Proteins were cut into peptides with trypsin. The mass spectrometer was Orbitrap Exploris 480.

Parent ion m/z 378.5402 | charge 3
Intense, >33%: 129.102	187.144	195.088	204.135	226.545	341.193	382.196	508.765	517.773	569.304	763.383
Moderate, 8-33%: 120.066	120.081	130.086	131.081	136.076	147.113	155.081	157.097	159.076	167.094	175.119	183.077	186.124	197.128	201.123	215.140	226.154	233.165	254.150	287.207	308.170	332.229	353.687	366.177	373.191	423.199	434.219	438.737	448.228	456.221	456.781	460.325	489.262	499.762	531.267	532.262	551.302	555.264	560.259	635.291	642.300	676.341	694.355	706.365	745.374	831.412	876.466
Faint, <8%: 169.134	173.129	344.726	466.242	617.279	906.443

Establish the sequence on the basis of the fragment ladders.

Precursor (3+) at m/z 378.5402: neutral mass 1132.599 Da.

y ladder, read from the C-terminal end, beginning with water plus a proton (19.018):
y1 147.113: +128.095 = K
y2 204.135: +57.022 = G
y3 341.193: +137.058 = H
y4 456.221: +115.028 = D
y5 569.304: +113.083 = L/I
y6 706.365: +137.061 = H
y7 763.383: +57.018 = G
y8 876.466: +113.083 = L/I
What remains between the final y ion and the whole peptide (MH+)? 257.14 = maybe E + K, or R + T; order not shown

Putting the steps together: [257.14]LGHLDHGK. This is not a full sequence. L is written for L/I.

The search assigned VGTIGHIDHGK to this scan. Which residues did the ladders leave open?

257.14 = VGT (calculated 257.138)
Total: 1132.599 Da calculated, 1132.599 Da from the precursor.

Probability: 0.99
Matched peaks: 129.102 = a2, 763.383 = y7, 341.193 = y3, 187.144 = int. TI-CO, 517.773 = y10²⁺, 508.765 = y10-H2O²⁺, 204.135 = y2, 382.196 = y7²⁺, 569.304 = y5, 195.088 = int. GH, 438.737 = y8²⁺, 456.221 = y4, 157.097 = b2, 706.365 = y6, 353.687 = y6²⁺, 147.113 = y1, 130.086 = y1-NH3, 159.076 = int. GT, 876.466 = y8, 373.191 = y7-H2O²⁺, 423.199 = int. GHID, 745.374 = y7-H2O, 131.081 = int. GT-CO, 186.124 = y2-H2O, 215.140 = int. TI, 366.177 = int. HID, 489.262 = y9²⁺, 197.128 = int. TI-H2O, 308.170 = int. IGH, 167.094 = int. GH-CO